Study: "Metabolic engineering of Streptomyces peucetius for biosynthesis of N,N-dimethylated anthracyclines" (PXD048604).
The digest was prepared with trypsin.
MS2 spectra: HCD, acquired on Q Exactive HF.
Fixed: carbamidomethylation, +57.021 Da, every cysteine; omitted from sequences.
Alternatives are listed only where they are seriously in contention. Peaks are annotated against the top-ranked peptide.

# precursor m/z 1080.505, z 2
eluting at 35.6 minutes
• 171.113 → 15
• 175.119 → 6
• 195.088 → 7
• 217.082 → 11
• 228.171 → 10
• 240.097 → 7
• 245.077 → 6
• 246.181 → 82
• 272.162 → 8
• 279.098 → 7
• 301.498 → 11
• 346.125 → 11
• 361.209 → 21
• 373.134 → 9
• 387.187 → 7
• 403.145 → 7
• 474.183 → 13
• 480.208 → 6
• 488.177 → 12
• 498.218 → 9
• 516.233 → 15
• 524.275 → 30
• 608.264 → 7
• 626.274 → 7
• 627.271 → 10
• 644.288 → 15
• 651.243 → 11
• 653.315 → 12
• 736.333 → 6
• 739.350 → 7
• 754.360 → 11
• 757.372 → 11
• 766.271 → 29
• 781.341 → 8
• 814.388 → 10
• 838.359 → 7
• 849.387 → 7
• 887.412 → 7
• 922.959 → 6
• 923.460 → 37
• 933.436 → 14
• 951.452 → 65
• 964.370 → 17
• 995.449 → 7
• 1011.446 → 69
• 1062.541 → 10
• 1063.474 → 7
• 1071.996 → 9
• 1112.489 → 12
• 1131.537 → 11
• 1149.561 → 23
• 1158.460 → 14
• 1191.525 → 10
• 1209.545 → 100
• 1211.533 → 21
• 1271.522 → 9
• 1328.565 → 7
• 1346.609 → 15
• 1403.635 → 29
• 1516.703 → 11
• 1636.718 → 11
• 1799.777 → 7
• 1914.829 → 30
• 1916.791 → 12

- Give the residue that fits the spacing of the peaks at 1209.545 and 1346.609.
  The residue mass of histidine (H) is 137.059, which matches the gap of 137.064.

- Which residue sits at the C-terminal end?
  That is lysine (K).

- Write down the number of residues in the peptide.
  19 amino acid residues.

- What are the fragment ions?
  y2 +VK (246.181) | y3 +D (361.209) | y4 +Y (524.275) | y5 +E (653.315) | y6 +T (754.360) | y8 +PC (1011.446) | y9 +T (1112.489) | y10 +P (1209.545) | y11 +H (1346.609) | y12 +G (1403.635) | y13 +L (1516.703) | y15(2+) +EQ (887.412) | y17(2+) +TD (995.449) | b2 +GI (171.113) | b3 +T (272.162) | b4 +D (387.187) | b5 +E (516.233) | b6 +Q (644.288) | b7 +L (757.372) | b8 +G (814.388) | b9 +H (951.452) | b11 +PT (1149.561) | b15 (1636.718) | b16 +Y (1799.777) | b17 +D (1914.829) | y2-H2O (228.171) | y10-H2O (1191.525) | b5-H2O (498.218) | b6-H2O (626.274) | b6-NH3 (627.271) | b7-H2O (739.350) | b9-H2O (933.436) | b11-H2O (1131.537) | a9 (923.460) | p-NH3(2+) (1071.996) | int. GH (195.088) | int. TD (217.082) | int. DE (245.077) | int. YD (279.098) | int. TDE (346.125) | int. DEQ (373.134) | int. TDEQ (474.183) | int. PCTE (488.177) | int. PCTEY (651.243) | int. PCTEYD (766.271)

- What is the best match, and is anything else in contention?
  GITDEQLGHPTPCTEYDVK [very high]

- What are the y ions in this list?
  y2, y3, y4, y5, y6, y8, y9, y10, y11, y12, y13, y15 and y17.

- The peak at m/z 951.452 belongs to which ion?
  Ion b9 is the peak at m/z 951.452: the first 9 residues (GITDEQLGH), charge 1+.

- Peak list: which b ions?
  b2, b3, b4, b5, b6, b7, b8, b9, b11, b15, b16 and b17.

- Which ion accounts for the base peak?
  That peak, m/z 1209.545, is y10: the last 10 residues (PTPCTEYDVK), charge 1+.